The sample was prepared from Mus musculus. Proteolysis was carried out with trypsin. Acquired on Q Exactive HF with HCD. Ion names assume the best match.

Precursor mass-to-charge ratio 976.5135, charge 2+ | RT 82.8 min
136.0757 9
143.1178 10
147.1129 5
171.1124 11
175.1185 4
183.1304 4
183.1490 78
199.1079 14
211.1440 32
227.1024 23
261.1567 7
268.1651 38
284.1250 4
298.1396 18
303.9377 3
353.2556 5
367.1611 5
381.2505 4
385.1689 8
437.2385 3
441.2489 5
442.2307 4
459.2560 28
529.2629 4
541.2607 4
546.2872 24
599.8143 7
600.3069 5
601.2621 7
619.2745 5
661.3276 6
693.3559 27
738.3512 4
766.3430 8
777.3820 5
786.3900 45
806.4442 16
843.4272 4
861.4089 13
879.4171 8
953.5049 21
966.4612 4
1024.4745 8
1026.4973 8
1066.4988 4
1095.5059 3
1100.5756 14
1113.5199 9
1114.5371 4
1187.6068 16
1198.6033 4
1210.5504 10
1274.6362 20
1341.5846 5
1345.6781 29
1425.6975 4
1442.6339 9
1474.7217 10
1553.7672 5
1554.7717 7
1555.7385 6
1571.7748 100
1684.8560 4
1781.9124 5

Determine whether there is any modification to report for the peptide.
Negative.

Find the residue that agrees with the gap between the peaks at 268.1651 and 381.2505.
The distance between the peaks is 113.0854, which fits the residue mass of leucine or isoleucine (L/I), 113.0841.

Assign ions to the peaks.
{"y1 +K": 147.1129, "y2 +N": 261.1567, "y4 +PT": 459.2560, "y5 +S": 546.2872, "y6 +F": 693.3559, "y7 +I": 806.4442, "y8 +F": 953.5049, "y9 +F": 1100.5756, "y10 +S": 1187.6068, "y11 +S": 1274.6362, "y12 +A": 1345.6781, "y13 +E": 1474.7217, "y14 +P": 1571.7748, "y14(2+)": 786.3900, "y15 +I": 1684.8560, "y16 +P": 1781.9124, "b2 +AV": 171.1124, "b3 +P": 268.1651, "b4 +I": 381.2505, "y4-H2O": 441.2489, "y4-NH3": 442.2307, "y5-NH3": 529.2629, "y14-H2O": 1553.7672, "y14-H2O(2+)": 777.3820, "a2": 143.1178, "a4": 353.2556, "int. PI-CO": 183.1490, "int. PT": 199.1079, "int. PI": 211.1440, "int. PE": 227.1024, "int. PEA": 298.1396, "int. PEAS": 385.1689, "int. PIPE": 437.2385, "int. PEASSF": 619.2745, "y14-H2O M+1": 1554.7717}

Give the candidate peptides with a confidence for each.
AVPIPEASSFFIFSPTNK
Match probability: 0.99
Probably mixed in: GPELLTM[Oxidation]WFGESEANVR (2+, m/z 976.47): y1 175.1185, b3 284.1250, y8 861.4089, y11 1341.5846, y12 1442.6339